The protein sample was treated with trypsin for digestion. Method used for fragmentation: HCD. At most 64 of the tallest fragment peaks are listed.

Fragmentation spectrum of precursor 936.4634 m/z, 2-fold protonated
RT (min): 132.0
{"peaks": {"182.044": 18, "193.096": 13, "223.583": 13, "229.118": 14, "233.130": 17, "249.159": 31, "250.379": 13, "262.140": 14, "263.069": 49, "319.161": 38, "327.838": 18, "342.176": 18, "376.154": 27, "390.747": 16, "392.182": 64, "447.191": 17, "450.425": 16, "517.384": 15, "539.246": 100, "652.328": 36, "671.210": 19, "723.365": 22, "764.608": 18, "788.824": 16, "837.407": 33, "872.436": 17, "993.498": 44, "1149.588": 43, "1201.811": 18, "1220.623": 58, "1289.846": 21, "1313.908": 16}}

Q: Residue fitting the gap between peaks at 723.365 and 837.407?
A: Subtraction gives 114.042, which matches the residue mass of asparagine (N) (114.043).

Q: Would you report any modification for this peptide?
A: Yes, the following: oxidation on M4.

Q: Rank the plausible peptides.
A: YLDM[Oxidation]IAGVGVNAIGYGDK (almost certain, 99%)

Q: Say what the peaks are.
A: int LD (229.118), a2 (249.159), y2 (262.140), int DM[Oxidation] (263.069), y3 (319.161), int GVNA (342.176), int LDM[Oxidation] (376.154), b3 (392.182), int DM[Oxidation]IA (447.191), y5 (539.246), y6 (652.328), y7 (723.365), y8 (837.407), y10 (993.498), y12 (1149.588), y13 (1220.623)